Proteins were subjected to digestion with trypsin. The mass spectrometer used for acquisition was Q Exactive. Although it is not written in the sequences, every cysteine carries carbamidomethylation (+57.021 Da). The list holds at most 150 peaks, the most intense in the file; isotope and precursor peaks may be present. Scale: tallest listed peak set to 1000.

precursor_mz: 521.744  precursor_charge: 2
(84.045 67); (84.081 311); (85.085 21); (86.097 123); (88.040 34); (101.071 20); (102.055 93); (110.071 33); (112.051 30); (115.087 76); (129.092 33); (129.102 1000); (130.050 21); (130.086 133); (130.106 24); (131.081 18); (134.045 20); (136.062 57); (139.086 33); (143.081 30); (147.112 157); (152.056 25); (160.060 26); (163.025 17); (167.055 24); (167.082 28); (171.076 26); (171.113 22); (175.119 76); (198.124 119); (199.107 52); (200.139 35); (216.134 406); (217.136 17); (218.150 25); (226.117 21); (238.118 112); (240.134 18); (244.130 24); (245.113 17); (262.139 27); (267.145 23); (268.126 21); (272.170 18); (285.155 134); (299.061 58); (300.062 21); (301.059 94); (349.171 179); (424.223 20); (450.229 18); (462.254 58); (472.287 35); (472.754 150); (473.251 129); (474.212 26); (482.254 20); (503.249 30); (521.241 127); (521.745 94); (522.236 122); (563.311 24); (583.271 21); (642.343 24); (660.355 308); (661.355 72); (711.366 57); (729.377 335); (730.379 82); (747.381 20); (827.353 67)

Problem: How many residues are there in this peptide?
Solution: Peptide length = 9 residues.

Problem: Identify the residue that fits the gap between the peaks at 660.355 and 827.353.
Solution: It works out to 166.998, which fits serine (S) with phosphorylation (residue mass 166.998).

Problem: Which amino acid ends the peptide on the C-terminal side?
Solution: Lysine (K)

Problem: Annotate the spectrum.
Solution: 84.081 = immonium K-NH3, 85.085 = immonium K-NH3 isotope, 86.097 = immonium L/I, 88.040 = immonium D, 129.102 = y1-H2O, 130.086 = y1-NH3, 130.106 = y1-H2O isotope, 147.112 = y1, 198.124 = b2-H2O, 199.107 = b2-NH3, 216.134 = b2, 217.136 = b2 isotope, 244.130 = y2-H2O, 245.113 = y2-NH3, 262.139 = y2, 285.155 = b3-H3PO4, 349.171 = y3, 462.254 = y4, 472.754 = prec-H3PO4²⁺, 473.251 = prec-H3PO4²⁺ isotope, 521.745 = prec²⁺, 642.343 = y6-H2O, 660.355 = y6, 661.355 = y6 isotope, 729.377 = y7-H3PO4, 730.379 = y7-H3PO4 isotope, 827.353 = y7

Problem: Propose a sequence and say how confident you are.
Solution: SKS[+79.9663]PTISDK
Conf.: 0.99
Competing matches: none found

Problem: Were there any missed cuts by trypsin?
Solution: Cleavage was missed after K2, for a total of 1.

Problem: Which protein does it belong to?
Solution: Zinc finger protein 609 (ZNF609, F7D3M2, Macaca mulatta), residues 1311 to 1319; it is shared, with other genes numbering 2.

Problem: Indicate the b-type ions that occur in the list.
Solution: b2.